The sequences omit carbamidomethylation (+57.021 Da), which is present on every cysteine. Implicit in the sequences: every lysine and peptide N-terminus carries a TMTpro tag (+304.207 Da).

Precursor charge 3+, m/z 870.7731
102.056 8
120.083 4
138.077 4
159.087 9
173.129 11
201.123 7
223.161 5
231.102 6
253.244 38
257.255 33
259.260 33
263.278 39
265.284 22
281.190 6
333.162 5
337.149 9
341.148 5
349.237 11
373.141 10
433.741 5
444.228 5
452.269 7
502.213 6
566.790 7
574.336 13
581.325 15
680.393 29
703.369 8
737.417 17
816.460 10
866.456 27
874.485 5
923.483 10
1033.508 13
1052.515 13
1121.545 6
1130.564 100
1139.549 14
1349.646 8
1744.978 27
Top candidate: FEVGEGESLDLPCGLESAIQR
Match probability: 99%
Not ruled out: nothing close
Chemical formula: C106[13C]7H181N27[15N]2O39S | Precursor error: +0.3 ppm | Explained intensity: 51% | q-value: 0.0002
Annotation: 1130.564 [y10] | 680.393 [b3] | 866.456 [b5] | 737.417 [b4] | 581.325 [b2] | 1139.549 [b8] | 1052.515 [b7] | 1033.508 [y9] | 574.336 [y5] | 173.129 [internal SL-CO] | 816.460 [y7] | 923.483 [b6] | 102.056 [immonium E] | 1349.646 [b10-H2O] | 703.369 [y6] | 201.123 [internal SL] | 1121.545 [b8-H2O] | 120.083 [immonium F]

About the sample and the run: Origin (species): Cricetulus griseus. Sample details: run type: fraction series; strain: CHO-K1 GS; material: cells; extract: tryptic peptides, high pH reversed-phase fraction; fraction: fraction 2. The peptides result from digestion with trypsin. Spectrometer: timsTOF Pro.